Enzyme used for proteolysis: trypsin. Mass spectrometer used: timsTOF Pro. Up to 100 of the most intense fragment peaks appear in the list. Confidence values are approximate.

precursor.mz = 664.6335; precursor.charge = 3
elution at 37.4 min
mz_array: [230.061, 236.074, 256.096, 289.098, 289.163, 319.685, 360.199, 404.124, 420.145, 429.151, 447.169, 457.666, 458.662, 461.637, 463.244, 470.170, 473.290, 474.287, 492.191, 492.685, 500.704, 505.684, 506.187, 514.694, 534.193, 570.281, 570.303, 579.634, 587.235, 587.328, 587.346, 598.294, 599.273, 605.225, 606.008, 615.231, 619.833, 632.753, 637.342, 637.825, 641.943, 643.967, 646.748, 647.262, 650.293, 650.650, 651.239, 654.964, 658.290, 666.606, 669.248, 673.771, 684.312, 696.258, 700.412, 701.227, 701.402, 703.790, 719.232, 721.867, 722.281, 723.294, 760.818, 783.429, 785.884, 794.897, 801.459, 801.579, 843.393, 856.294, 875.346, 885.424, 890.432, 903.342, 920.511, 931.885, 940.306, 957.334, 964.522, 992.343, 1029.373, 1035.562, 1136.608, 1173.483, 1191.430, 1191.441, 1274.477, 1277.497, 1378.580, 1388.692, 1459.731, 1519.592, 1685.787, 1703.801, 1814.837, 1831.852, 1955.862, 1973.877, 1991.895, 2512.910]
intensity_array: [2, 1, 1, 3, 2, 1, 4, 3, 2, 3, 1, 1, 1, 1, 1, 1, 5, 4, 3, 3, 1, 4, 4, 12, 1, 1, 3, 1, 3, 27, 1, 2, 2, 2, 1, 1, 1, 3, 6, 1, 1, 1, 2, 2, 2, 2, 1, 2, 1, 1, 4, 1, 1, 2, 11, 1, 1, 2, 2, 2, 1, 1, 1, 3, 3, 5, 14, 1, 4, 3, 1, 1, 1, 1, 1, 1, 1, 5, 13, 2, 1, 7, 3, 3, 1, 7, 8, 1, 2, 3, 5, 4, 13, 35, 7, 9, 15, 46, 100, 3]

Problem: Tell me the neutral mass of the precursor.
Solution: 1990.879 Da = 3 × (m/z − 1.00728).

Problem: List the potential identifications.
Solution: C[Carbamidomethyl]QDEADHTAYTINLANR
Certainty: 99%

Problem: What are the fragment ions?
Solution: 289.098: b2, 289.163: y2, 360.199: y3, 404.124: b3, 470.170: b8-H2O(2+), 473.290: y4, 505.684: b9-H2O(2+), 506.187: b9-H2O(2+)+i, 514.694: b9(2+), 570.303: y5-NH3, 587.328: y5, 637.342: y11(2+), 646.748: b11(2+), 700.412: y6, 701.227: b6-H2O, 719.232: b6, 721.867: y13-NH3(2+), 785.884: y14-H2O(2+), 794.897: y14(2+), 801.459: y7, 843.393: y15-H2O(2+), 856.294: b7, 940.306: b8-NH3, 957.334: b8, 964.522: y8, 1035.562: y9, 1136.608: y10, 1191.441: b10, 1274.477: b11-H2O, 1388.692: y12, 1459.731: y13, 1685.787: y15-H2O, 1703.801: y15, 1814.837: y16-NH3, 1831.852: y16, 1991.895: precursor

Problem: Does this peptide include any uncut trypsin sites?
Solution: The peptide contains none.

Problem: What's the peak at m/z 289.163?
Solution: At m/z 289.163 the ion is y2, which denotes the last 2 residues (NR), charge 1+.

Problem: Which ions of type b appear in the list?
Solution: b2, b3, b6, b7, b8, b9, b10 and b11.

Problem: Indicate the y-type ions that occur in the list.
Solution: y2, y3, y4, y5, y6, y7, y8, y9, y10, y11, y12, y13, y14, y15 and y16.